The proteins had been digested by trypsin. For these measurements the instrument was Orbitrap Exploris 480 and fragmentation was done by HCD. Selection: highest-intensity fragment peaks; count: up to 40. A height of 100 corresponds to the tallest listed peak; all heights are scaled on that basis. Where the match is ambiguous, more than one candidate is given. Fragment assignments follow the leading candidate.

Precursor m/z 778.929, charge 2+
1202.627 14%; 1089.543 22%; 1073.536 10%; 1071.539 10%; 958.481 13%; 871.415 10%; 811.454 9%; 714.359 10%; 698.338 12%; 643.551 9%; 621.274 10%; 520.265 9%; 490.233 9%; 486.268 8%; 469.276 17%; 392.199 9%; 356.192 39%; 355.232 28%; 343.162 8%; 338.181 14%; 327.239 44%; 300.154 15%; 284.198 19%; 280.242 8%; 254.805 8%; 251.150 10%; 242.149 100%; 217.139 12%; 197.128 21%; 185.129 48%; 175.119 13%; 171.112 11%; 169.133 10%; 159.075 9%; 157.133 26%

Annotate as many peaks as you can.
356.192 y3+, 469.276 y4+, 698.338 y6+, 958.481 y8+, 1089.543 y9+, 1202.627 y10+, 185.129 b2+, 242.149 b3+, 355.232 b4+, 338.181 y3-H2O+, 1071.539 b10-NH3+, 157.133 a2+, 327.239 a4+, 171.112 GL internal, 251.150 IH internal, 284.198 GLL internal, 343.162 IND internal, 392.199 LMF internal

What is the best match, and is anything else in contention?
#1 IAGLLMFINDIHSL [99%]

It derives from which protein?
ABC-type transporter, periplasmic component (Rmet_3518, Q1LHI6), residues 252 to 265.

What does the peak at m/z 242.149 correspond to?
Assignment for m/z 242.149: b3+, i.e. the first 3 residues (IAG), charge 1+.

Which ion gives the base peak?
The peak at m/z 242.149 is b3+: the first 3 residues (IAG), charge 1+.

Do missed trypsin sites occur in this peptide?
No missed cleavages.